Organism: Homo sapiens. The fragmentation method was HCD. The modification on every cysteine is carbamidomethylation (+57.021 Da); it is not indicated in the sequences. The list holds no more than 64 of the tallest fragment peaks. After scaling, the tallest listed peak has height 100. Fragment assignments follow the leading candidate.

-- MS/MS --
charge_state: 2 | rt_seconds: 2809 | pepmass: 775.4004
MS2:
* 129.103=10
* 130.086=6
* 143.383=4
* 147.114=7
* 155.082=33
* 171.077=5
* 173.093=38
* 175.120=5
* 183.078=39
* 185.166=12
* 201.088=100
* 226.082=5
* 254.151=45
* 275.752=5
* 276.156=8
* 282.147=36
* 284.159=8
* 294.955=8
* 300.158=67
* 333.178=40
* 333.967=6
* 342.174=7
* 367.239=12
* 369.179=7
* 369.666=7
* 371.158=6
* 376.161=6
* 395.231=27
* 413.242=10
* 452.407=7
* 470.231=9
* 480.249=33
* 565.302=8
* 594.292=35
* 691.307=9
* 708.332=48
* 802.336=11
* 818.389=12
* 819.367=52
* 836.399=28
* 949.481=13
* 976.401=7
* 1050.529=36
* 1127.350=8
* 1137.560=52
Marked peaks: y1 +K 147.114 | y2 +E 276.156 | y3 +G 333.178 | y4 +F 480.249 | y5 +N 594.292 | y6 +N 708.332 | y7 +Q 836.399 | y8 +I 949.481 | y9 +T 1050.529 | y10 +S 1137.560 | b2 +EA 201.088 | b3 +V 300.158 | b4 +L 413.242 | y1-H2O 129.103 | y1-NH3 130.086 | y6-NH3 691.307 | y7-H2O 818.389 | y7-NH3 819.367 | b2-H2O 183.078 | b3-H2O 282.147 | b4-H2O 395.231 | a2 173.093 | int NNF 376.161
Candidates:
  EAVLSTIQNNFGEK - 99%
Modifications: none
Calculated mass: 1548.7784 Da
Precursor mass error: +5.1 ppm
Share of listed intensity explained: 76%
Bond coverage: 12 of 13
Observed mass: 1548.786 Da
Order taken from the database: E1-A2